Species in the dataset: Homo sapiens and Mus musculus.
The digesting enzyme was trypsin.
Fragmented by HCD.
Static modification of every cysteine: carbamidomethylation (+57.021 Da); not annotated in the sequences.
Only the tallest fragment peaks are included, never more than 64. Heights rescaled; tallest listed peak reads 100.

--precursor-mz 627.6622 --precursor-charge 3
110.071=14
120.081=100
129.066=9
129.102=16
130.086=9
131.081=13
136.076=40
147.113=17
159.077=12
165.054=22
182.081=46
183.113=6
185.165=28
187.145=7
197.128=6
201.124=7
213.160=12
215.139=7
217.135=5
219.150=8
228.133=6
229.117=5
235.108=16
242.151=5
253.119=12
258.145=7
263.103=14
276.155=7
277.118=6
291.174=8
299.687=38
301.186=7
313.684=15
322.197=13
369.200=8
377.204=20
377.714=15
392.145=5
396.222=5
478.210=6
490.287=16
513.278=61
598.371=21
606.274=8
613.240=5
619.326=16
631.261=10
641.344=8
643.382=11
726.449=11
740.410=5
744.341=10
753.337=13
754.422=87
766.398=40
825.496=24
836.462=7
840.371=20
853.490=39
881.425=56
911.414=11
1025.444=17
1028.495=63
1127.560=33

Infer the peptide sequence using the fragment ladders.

Precursor m/z 627.6622, charge 3+, neutral mass 1879.965 Da.

y series (read from the C-terminus; start 19.018, water plus a proton):
y1 147.113: +128.095 = K
y2 276.155: +129.042 = E
y3 377.204: +101.049 = T
y4 490.287: +113.083 = L/I
y5 619.326: +129.039 = E
y6 766.398: +147.072 = F
y7 881.425: +115.027 = D
y8 1028.495: +147.070 = F
y9 1127.560: +99.065 = V
Final y -> MH+: 753.41 = a gap, left open

The b series is read from the N-terminus and starts from a proton (1.007):
b? 513.278: +512.271 = a gap, left open
b? 754.422: +241.144 = a gap, perhaps L/I + Q
b? 853.490: +99.068 = V

These steps get as far as [gap 512.271][gap 241.144]VFDFELTEK, leaving the gaps open. L is written for L/I.

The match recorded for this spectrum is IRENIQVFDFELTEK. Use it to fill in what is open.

The gap of 512.271 is IREN, calculated 512.271.
The gap of 241.144 is IQ, calculated 241.143.
Peptide mass: 1879.968 Da (calculated).

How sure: firm, 99%
Annotated peaks:
120.08,Imm-F
129.10,y1-H2O
130.09,y1-NH3
147.11,y1
187.15,internal LT-CO
197.13,internal LT-H2O
215.14,internal LT
228.13,internal NI
235.11,internal FD-CO
242.15,internal IQ
258.15,y2-H2O
263.10,internal FD
276.16,y2
277.12,internal FE
313.68,b5++
369.20,b6-NH3++
377.20,y3
377.71,b6++
392.15,internal DFE
490.29,y4
513.28,b4
619.33,y5
754.42,b6
766.40,y6
825.50,a7
836.46,b7-NH3
853.49,b7
881.43,y7
1028.50,y8
1127.56,y9